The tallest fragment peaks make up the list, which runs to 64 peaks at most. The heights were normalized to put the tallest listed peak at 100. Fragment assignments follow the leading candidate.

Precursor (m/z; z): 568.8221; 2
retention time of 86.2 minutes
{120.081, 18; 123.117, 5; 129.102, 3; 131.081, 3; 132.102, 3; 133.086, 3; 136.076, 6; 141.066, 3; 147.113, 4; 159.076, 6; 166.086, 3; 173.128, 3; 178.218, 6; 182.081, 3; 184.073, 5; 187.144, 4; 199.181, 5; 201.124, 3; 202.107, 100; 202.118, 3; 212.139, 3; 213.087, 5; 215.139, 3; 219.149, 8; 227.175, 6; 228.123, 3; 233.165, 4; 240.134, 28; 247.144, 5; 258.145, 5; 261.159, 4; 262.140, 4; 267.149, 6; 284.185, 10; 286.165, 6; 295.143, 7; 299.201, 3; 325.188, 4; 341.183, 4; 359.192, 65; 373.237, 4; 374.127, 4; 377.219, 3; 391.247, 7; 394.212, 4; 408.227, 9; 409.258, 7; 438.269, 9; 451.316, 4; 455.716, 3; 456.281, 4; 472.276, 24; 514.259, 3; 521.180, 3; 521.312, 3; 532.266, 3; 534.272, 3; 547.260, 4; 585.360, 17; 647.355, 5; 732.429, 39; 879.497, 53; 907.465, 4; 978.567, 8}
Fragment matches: {"y1": 147.11, "y2": 262.14, "y3": 359.19, "y4": 472.28, "y5": 585.36, "y6": 732.43, "y7": 879.50, "y8": 978.57, "b2": 159.08, "b3": 258.15, "y1-H2O": 129.10, "y3-H2O": 341.18, "b2-H2O": 141.07, "b3-H2O": 240.13, "b5-H2O": 534.27, "b6-H2O": 647.36, "a2": 131.08, "internal TV-CO": 173.13, "internal IL-CO": 199.18, "internal TV": 201.12, "internal PD": 213.09, "internal VF-CO": 219.15, "internal IL": 227.18, "internal FI-CO": 233.17, "internal VF": 247.14, "internal FI": 261.16, "internal FF-CO": 267.15, "internal FF": 295.14, "internal VFF": 394.21, "internal FFI": 408.23, "internal FFIL": 521.31, "imm F": 120.08}
Suggested sequence: GTVFFILPDK
ID confidence: near certain
PTMs: none; Molecular formula: C56H85N11O14; Intensity explained: 61%; Bond coverage: 8 of 9; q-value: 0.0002; Taxon: Homo sapiens; Neutral mass: 1135.630 Da

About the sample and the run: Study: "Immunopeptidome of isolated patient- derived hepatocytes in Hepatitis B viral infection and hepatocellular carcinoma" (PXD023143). The sample was prepared from Homo sapiens. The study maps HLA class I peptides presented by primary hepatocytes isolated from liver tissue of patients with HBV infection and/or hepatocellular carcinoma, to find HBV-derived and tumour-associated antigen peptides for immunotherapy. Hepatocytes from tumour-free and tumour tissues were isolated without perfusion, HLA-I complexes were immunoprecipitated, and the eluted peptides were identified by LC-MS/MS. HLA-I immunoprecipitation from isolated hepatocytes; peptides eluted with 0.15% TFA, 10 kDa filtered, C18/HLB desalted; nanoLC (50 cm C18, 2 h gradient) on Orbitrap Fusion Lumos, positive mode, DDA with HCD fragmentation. Sample details: extract: HLA-I bound peptides (immunoprecipitation). Which protease was used? None; the peptides were measured undigested. Fragmentation: HCD; instrument: Orbitrap Fusion Lumos.